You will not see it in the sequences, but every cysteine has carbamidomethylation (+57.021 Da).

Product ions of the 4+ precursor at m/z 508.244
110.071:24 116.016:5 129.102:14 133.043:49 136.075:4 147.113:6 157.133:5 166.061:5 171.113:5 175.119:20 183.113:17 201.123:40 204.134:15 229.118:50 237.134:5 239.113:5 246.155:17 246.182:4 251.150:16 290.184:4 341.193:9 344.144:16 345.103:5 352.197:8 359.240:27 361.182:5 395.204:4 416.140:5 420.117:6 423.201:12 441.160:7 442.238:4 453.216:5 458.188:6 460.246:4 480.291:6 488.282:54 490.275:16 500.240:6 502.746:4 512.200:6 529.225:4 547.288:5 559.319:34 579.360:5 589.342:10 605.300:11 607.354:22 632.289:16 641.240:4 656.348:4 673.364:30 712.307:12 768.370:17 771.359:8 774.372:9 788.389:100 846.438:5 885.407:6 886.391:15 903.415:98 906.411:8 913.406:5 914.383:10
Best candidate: IHTVGVCGSDVHYYTHGK
Estimated confidence: 0.99
Calculated mass: 2028.9476 Da; Explained intensity: 29%; Bonds covered: 12 of 17; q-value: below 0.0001; Measured neutral mass: 2028.947 Da; Residues the ladder does not order: I1-H2, V4-V6, G8-D10
Peak assignments: 110.071 is H immonium; 129.102 is y1-H2O; 133.043 is C(cam) immonium; 136.075 is Y immonium; 147.113 is y1; 204.134 is y2; 251.150 is b2; 341.193 is y3; 352.197 is b3; 395.204 is internal HTVG; 420.117 is internal CGSD; 442.238 is y4; 453.216 is y7++; 490.275 is b5-H2O; 502.746 is y8++; 579.360 is a6; 589.342 is b6-H2O; 605.300 is y5; 607.354 is b6; 632.289 is y11++; 712.307 is y12++; 768.370 is y6
Another precursor seems to contribute: LDDNAELAR/2 at m/z 508.75, with 175.119 is y1; 229.118 is b2; 246.155 is y2; 344.144 is b3; 359.240 is y3; 458.188 is b4; 488.282 is y4; 529.225 is b5; 559.319 is y5; 673.364 is y6; 788.389 is y7; 903.415 is y8

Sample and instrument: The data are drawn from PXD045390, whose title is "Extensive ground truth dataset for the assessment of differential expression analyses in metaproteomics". Digestion protease: trypsin. The mass spectrometer used was Orbitrap Exploris 480, with HCD as the fragmentation method.